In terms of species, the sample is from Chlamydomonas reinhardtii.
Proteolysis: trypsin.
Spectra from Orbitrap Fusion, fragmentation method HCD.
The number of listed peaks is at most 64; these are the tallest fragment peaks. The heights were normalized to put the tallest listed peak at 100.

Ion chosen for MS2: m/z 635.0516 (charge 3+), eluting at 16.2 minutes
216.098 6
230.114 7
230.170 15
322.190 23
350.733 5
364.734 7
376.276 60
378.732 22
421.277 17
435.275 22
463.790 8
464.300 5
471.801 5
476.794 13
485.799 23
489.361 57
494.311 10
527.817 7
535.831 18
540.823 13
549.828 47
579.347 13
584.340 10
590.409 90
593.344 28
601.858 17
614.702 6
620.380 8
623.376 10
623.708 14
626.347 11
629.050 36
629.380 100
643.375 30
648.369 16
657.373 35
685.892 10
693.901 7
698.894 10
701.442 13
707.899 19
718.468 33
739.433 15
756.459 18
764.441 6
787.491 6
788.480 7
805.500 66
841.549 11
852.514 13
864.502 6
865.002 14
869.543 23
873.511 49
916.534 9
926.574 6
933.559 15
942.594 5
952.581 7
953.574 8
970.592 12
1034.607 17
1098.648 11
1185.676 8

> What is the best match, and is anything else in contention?
(+229.16)-RQELITQSQTLK(+229.16)
Confidence in the match: confident, 99%

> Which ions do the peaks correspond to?
376.276 y1; 489.361 y2; 590.409 y3; 718.468 y4; 805.500 y5; 933.559 y6; 1034.607 y7; 643.375 b3; 322.190 b3++; 756.459 b4; 378.732 b4++; 869.543 b5; 435.275 b5++; 970.592 b6; 485.799 b6++; 1098.648 b7; 549.828 b7++; 1185.676 b8; 593.344 b8++; 657.373 b9++; 707.899 b10++; 764.441 b11++; 701.442 y4-NH3; 350.733 y4-H2O++; 787.491 y5-H2O; 788.480 y5-NH3; 916.534 y6-NH3; 626.347 b3-NH3; 739.433 b4-NH3; 852.514 b5-NH3; 952.581 b6-H2O; 476.794 b6-H2O++; 540.823 b7-H2O++; 584.340 b8-H2O++; 648.369 b9-H2O++; 698.894 b10-H2O++; 841.549 a5; 942.594 a6; 629.050 precursor-H2O+++; 629.380 precursor-NH3+++; 216.098 internal QS; 230.114 internal TQ; 230.170 cleaved tag

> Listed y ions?
y1, y2, y3, y4, y5, y6 and y7.

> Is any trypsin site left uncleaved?
After R1; 1 in total.